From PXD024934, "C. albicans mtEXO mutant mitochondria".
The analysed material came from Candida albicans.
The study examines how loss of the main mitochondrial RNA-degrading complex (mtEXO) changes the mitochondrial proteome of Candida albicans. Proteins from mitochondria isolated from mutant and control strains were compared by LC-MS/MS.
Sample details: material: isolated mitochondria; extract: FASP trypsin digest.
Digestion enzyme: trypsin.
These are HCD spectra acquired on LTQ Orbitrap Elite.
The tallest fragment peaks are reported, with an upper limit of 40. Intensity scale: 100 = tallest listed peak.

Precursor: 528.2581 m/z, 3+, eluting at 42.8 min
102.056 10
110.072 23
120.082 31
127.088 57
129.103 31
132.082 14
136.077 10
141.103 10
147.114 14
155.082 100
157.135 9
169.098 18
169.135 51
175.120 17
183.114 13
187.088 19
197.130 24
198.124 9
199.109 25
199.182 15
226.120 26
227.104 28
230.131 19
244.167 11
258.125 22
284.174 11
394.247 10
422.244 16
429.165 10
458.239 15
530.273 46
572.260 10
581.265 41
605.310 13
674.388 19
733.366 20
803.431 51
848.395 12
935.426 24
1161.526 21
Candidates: {"GPAPVPESN[+0.9840]GAFSSHK": "99%"}
Modifications: deamidation on N9 | Matched intensity: 71% | Protein: ATP-dependent RNA helicase DED1 (DED1, Q5A4E2) | Residues: 252-267 | Residues the ladder does not order: G1-P2, P4-V5, P6-E7, G10-A11
Labelled peaks:
102.056 10 Imm-E
110.072 23 Imm-H
120.082 31 Imm-F
127.088 57 a2
129.103 31 y1-18
132.082 14 unknown
136.077 10 unknown
141.103 10 int(PA-28)
147.114 14 y1
155.082 100 b2
157.135 9 unknown
169.098 18 int(PA)
169.135 51 int(PV-28)
175.120 17 unknown
183.114 13 unknown
187.088 19 unknown
197.130 24 int(PV)
198.124 9 a3
199.109 25 int(PE-28)
199.182 15 unknown
226.120 26 b3
227.104 28 int(PE)
230.131 19 unknown
244.167 11 unknown
258.125 22 unknown
284.174 11 y2
394.247 10 a5
422.244 16 b5
429.165 10 int(PESN[+0.9840])
458.239 15 y4
530.273 46 unknown
572.260 10 y11-18^2
581.265 41 y11^2
605.310 13 y5
674.388 19 unknown
733.366 20 y7
803.431 51 unknown
848.395 12 y8
935.426 24 y9
1161.526 21 y11